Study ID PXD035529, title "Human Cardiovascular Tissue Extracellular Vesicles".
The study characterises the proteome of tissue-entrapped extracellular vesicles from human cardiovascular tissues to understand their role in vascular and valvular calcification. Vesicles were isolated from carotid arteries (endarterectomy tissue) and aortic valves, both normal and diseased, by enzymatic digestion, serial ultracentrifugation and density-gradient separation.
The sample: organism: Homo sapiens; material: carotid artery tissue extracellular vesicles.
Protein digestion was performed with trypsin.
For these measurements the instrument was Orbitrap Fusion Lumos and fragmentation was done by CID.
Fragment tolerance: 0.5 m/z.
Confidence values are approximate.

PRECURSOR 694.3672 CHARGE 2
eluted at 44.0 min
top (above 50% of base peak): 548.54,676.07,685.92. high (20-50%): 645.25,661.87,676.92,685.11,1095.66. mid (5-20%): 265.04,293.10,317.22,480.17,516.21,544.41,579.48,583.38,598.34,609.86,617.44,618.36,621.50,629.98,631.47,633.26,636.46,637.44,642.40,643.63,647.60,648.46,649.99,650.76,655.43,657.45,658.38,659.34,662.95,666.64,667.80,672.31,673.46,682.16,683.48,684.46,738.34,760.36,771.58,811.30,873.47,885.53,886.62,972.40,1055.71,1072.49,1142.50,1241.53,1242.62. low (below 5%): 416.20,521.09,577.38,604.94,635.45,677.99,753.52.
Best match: M(diox)EPLNNLQVAVK, probability 90%
Modifications: dioxidation on M1 | Calculated monoisotopic mass: 1386.7177 Da | Bond coverage: 9 of 11 | Observed mass: 1386.720 Da | Order taken from the database: M1-E2, P3-L4
Explained peaks: 265.04 -> a2 | 293.10 -> b2 | 317.22 -> y3 | 416.20 -> y4 | 544.41 -> y5 | 548.54 -> y10²⁺ | 617.44 -> b5 | 657.45 -> y6 | 685.11 -> prec-H2O²⁺ | 753.52 -> y7-H2O | 771.58 -> y7 | 885.53 -> y8 | 886.62 -> y8 M+1 | 972.40 -> b8 | 1095.66 -> y10 | 1142.50 -> b10 | 1241.53 -> b11 | 1242.62 -> b11 M+1